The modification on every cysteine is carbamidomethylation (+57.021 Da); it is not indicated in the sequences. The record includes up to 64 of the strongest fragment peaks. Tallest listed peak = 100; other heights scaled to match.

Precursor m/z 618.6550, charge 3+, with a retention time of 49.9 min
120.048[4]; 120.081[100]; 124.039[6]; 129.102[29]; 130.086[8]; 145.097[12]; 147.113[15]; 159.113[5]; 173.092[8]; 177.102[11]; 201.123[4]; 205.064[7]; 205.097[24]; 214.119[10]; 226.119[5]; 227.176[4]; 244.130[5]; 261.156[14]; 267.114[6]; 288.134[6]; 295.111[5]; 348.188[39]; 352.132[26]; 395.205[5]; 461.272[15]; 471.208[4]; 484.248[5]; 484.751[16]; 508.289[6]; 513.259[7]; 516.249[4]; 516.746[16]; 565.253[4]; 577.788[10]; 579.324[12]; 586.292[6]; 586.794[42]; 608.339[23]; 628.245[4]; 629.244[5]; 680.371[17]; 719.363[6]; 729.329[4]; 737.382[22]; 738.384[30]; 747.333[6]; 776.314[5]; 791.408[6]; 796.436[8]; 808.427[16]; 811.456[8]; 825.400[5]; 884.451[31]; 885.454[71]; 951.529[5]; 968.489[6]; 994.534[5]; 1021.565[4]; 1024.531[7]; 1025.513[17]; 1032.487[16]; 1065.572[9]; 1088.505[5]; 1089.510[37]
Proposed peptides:
1) LSCETGVISVQTALYGR	90%
Modifications: only the fixed ones | Precursor mass error: +4.2 ppm | Cleavages seen: 8 of 16 | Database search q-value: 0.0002 | Measured neutral mass: 1852.943 Da | Stretches of unproven order: L1-S2, C3-V7, S9-V10, Y15-R17
Identified fragments: 201.123 is b2 | 395.205 is y3 | 508.289 is y4 | 579.324 is y5 | 680.371 is y6 | 729.329 is b7-H2O | 747.333 is b7 | 791.408 is y7-NH3 | 808.427 is y7 | 994.534 is y9

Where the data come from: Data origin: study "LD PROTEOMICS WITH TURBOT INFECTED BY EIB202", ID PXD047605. Species of origin: Scophthalmus maximus. The sample: material: liver lipid droplets; time: 48 hours post-injection; treatment: PBS injection (control). Cleaved with trypsin. How were the spectra acquired? On Q Exactive HF, using HCD.